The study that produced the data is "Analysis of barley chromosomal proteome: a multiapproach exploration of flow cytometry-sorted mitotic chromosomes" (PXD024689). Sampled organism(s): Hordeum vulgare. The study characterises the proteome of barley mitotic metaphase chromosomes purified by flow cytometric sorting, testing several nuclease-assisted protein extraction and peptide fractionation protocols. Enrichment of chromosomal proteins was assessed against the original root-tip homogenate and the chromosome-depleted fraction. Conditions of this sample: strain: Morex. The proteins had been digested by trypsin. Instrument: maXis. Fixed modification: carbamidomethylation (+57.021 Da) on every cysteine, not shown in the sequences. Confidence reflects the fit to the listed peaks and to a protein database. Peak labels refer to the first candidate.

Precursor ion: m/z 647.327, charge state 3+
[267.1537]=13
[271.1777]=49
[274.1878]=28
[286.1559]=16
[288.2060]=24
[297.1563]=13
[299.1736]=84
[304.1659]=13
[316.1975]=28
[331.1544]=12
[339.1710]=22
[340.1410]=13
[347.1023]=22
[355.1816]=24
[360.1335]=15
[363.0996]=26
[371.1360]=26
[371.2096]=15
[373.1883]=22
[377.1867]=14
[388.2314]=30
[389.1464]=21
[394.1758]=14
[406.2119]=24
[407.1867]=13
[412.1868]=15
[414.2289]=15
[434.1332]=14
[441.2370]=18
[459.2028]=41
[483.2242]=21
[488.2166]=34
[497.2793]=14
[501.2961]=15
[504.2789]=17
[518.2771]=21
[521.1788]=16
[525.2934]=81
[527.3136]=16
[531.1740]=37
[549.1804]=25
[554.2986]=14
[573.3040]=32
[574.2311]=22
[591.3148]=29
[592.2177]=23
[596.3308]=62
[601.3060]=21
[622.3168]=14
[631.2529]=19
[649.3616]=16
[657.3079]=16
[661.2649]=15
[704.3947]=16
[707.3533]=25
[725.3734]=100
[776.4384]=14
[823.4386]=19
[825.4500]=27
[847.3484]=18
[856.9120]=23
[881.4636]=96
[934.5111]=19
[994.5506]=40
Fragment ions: a4 271.1777, y2 274.1878, WV internal 286.1559, b4 299.1736, ACD internal 347.1023, SWV-H2O internal 355.1816, CDS internal 363.0996, DSW-H2O internal 371.1360, y3-NH3 371.2096, SWV internal 373.1883, y3 388.2314, DSW internal 389.1464, ACDS internal 434.1332, y8 2+ 441.2370, b5 459.2028, DSWV internal 488.2166, y4 525.2934, CDSW internal 549.1804, b6 574.2311, y5 596.3308, b7 661.2649, y6-H2O 707.3533, y6 725.3734, b8 847.3484, y15 2+ 856.9120, y8 881.4636, y9 994.5506
Best hit: AGVACDSWVLGVEAHNVR, firm, 99%
Bond coverage: 13 of 17 | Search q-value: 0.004 | Protein match: Stem 28 kDa glycoprotein (LOC123449954, A0A8I6YBA2) | Position in protein: 59-76 | Measured neutral mass: 1938.959 Da | Order taken from the database: A1-V3, G11-V12, V17-R18